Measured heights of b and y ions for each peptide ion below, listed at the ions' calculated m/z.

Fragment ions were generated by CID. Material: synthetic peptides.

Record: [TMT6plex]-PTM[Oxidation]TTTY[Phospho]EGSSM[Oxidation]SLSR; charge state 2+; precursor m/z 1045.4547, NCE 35
327.2230 1 (b1)
375.2350 9 (y3)
428.2707 30 (b2)
462.2671 28 (y4)
575.3060 30 (b3)
606.7338 2 (y10++)
609.3025 14 (y5)
676.3537 30 (b4)
696.3345 22 (y6)
707.7814 1 (y12++)
758.3053 9 (y13++)
777.4014 44 (b5)
783.3665 18 (y7)
831.8230 5 (y14++)
840.3880 100 (y8)
878.4491 20 (b6)
969.4306 42 (y9)
1121.4788 19 (b7)
1212.4602 17 (y10)
1250.5214 77 (b8)
1307.5428 21 (b9)
1313.5079 29 (y11)
1394.5748 7 (b10)
1414.5555 35 (y12)
1481.6068 5 (b11)
1515.6033 36 (y13)
1628.6422 6 (b12)
1662.6387 10 (y14)
1715.6743 3 (b13)
1763.6864 5 (y15)
1828.7583 4 (b14)
1915.7904 9 (b15)

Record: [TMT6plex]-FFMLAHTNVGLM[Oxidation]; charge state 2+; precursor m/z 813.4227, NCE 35
279.1373 2 (y2)
336.1588 2 (y3)
377.2386 2 (b1)
435.2272 6 (y4)
488.7675 7 (b6++)
524.3070 3 (b2)
539.2913 16 (b7++)
549.2701 3 (y5)
596.3127 27 (b8++)
625.3070 1 (y11++)
645.8469 69 (b9++)
650.3178 5 (y6)
655.3475 6 (b3)
674.3577 64 (b10++)
730.8997 100 (b11++)
768.4316 28 (b4)
787.3767 8 (y7)
839.4687 28 (b5)
858.4138 9 (y8)
971.4979 2 (y9)
976.5276 17 (b6)
1077.5753 9 (b7)
1102.5383 1 (y10)
1191.6182 7 (b8)
1249.6068 2 (y11)
1290.6866 7 (b9)
1347.7081 2 (b10)
1460.7921 1 (b11)

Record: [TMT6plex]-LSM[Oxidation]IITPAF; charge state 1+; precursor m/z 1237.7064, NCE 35
430.2863 4 (b2)
577.3217 8 (b3)
690.4058 19 (b4)
803.4898 41 (b5)
904.5375 100 (b6)
1072.6274 23 (b8)

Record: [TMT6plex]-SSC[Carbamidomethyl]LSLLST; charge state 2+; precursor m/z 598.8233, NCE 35
207.0975 15 (y2)
320.1816 9 (y3)
433.2657 9 (y4)
520.2977 9 (y5)
564.2649 3 (b3)
633.3818 3 (y6)
677.3490 15 (b4)
764.3810 18 (b5)
877.4651 71 (b6)
990.5491 100 (b7)

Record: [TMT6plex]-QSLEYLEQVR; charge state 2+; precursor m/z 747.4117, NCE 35
274.1874 2 (y2)
358.2288 38 (b1)
402.2459 36 (y3)
404.2216 1 (y6++)
445.2608 25 (b2)
531.2885 13 (y4)
558.3448 28 (b3)
568.8010 3 (y9++)
644.3726 20 (y5)
687.3875 100 (b4)
807.4359 68 (y6)
850.4508 64 (b5)
936.4785 33 (y7)
963.5349 57 (b6)
1049.5626 29 (y8)
1092.5775 76 (b7)
1136.5946 82 (y9)
1220.6360 35 (b8)
1319.7045 33 (b9)

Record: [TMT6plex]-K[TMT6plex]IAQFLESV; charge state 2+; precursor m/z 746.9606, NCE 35
450.3076 19 (b4++)
523.8418 50 (b5++)
580.3838 44 (b6++)
587.4281 6 (b1)
644.9051 100 (b7++)
688.4211 50 (b8++)
700.5121 6 (b2)
899.6078 12 (b4)

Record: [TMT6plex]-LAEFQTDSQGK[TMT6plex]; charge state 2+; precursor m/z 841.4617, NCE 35
343.2543 15 (b1)
376.2757 6 (y1)
414.2914 14 (b2)
432.7349 1 (y6++)
433.2972 17 (y2)
543.3340 38 (b3)
561.3558 6 (y3)
648.3878 100 (y4)
690.4024 16 (b4)
763.4147 21 (y5)
818.4610 27 (b5)
864.4624 22 (y6)
919.5087 11 (b6)
992.5210 14 (y7)
1034.5356 100 (b7)
1121.5676 7 (b8)
1139.5895 41 (y8)
1249.6262 10 (b9)
1268.6320 20 (y9)
1306.6477 7 (b10)
1339.6691 31 (y10)